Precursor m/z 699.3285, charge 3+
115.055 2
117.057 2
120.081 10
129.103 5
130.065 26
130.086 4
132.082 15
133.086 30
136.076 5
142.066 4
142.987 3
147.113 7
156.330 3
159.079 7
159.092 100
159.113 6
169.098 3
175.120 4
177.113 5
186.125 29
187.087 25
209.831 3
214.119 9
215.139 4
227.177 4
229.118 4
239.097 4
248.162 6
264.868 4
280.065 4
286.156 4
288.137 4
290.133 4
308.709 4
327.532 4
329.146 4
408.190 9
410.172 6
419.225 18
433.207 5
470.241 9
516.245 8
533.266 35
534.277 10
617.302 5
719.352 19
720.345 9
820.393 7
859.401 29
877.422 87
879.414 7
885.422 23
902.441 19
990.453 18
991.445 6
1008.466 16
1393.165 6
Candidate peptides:
- LGNGQFGEVWMGTWNGNTK	0.99
Molecular formula: C93H134N26O28S
Mass error: +2.6 ppm
Explained intensity: 64%
Bonds covered: 11 of 18
Protein's organism: Homo sapiens
Observed mass: 2094.964 Da
Annotated peaks:
imm F	120.081
y1-H2O	129.103
y1-NH3	130.086
y1	147.113
int. GT	159.079
imm W	159.092
int. EV	229.118
y2	248.162
int. VW	286.156
int. TW	288.137
y4	419.225
int. FGEV	433.207
b5	470.241
y5-NH3	516.245
y5	533.266
b6	617.302
y6	719.352
y7	820.393
y8-H2O	859.401
y8	877.422
b9-NH3	885.422
b9	902.441
y9-H2O	990.453
y9-NH3	991.445
y9	1008.466

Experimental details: The sample comes from Homo sapiens. Proteolysis was carried out with trypsin. For these spectra the fragmentation method was HCD.